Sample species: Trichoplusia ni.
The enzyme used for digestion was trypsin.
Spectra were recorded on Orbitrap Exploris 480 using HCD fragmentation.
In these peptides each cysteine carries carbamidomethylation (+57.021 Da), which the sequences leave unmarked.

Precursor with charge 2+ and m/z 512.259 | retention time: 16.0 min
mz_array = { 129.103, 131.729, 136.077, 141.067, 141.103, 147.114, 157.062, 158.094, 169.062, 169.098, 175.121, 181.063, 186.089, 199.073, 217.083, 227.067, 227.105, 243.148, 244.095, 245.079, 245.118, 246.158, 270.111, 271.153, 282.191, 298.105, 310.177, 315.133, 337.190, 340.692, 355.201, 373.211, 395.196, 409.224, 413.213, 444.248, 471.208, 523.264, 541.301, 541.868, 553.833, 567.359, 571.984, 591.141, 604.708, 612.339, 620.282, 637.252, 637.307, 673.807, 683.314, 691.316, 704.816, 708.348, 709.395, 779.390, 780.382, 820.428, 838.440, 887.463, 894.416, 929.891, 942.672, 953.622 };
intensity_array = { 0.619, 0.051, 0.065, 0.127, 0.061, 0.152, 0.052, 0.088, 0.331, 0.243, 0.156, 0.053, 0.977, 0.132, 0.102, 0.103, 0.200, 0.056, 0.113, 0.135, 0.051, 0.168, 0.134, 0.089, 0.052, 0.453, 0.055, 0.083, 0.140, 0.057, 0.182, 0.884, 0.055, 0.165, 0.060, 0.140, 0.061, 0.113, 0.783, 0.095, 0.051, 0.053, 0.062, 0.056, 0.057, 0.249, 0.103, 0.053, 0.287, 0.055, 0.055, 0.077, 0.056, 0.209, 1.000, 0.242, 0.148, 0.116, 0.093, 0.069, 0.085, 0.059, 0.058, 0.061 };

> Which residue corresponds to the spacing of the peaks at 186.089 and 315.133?
The two peaks differ by 129.044; this matches glutamate (E), residue mass 129.043.

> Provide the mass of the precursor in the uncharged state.
The calculation (m/z − 1.00728) × 2 returns 1022.503 Da.

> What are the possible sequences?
{"ANEPAPAPEK": "secure"}

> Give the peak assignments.
129.103: y1-H2O
141.103: internal PA-CO
147.114: y1
158.094: a2
169.062: b2-NH3
169.098: internal PA
186.089: b2
227.105: internal EP
244.095: internal NE
271.153: y5^2+
298.105: b3-NH3
315.133: b3
337.190: internal PAPA
355.201: y7^2+
373.211: y3
395.196: internal EPAP
444.248: y4
541.301: y5
612.339: y6
709.395: y7
820.428: y8-H2O
838.440: y8